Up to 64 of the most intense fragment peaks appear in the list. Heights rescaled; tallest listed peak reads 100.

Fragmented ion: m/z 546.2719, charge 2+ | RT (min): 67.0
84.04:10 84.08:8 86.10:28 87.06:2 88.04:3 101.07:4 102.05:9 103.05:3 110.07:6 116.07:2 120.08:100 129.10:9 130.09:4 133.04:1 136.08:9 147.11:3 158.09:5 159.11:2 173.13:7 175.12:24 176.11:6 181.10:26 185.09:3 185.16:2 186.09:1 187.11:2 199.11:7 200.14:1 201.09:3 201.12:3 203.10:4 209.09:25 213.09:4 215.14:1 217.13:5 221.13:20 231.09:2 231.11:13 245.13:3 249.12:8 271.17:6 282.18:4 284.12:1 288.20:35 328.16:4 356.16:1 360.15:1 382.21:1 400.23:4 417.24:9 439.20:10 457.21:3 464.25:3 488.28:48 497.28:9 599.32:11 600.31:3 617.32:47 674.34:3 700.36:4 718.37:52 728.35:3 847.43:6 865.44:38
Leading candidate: EPFTEAELR
How sure: confident, 99%
Mods: none
Molecular formula: C48H74N12O17
Calculated mass: 1090.5295 Da
Error: -0.2 ppm
Share of listed intensity explained: 76%
Observed mass: 1090.529 Da
Peak identities:
| m/z | ion |
|---|---|
| 84.04 | E-H2O immonium |
| 86.10 | L/I immonium |
| 102.05 | a1 |
| 120.08 | F immonium |
| 158.09 | y1-NH3 |
| 175.12 | y1 |
| 199.11 | a2 |
| 201.09 | internal EA |
| 209.09 | b2-H2O |
| 217.13 | internal PF-CO |
| 221.13 | internal FT-CO |
| 231.11 | internal FT-H2O |
| 245.13 | internal PF |
| 249.12 | internal FT |
| 271.17 | y2-NH3 |
| 288.20 | y2 |
| 356.16 | b3-H2O |
| 417.24 | y3 |
| 457.21 | b4-H2O |
| 488.28 | y4 |
| 599.32 | y5-H2O |
| 617.32 | y5 |
| 700.36 | y6-H2O |
| 718.37 | y6 |
| 847.43 | y7-H2O |
| 865.44 | y7 |

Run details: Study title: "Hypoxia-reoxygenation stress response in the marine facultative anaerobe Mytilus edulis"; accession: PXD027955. The biological material was derived from Mytilus edulis. Sample details: material: digestive gland mitochondria; extract: phosphoprotein enrichment; treatment: hypoxia-reoxygenation (10 min anoxia, 15 min reoxygenation). The peptides come from proteins digested with trypsin. Which instrument? Q Exactive.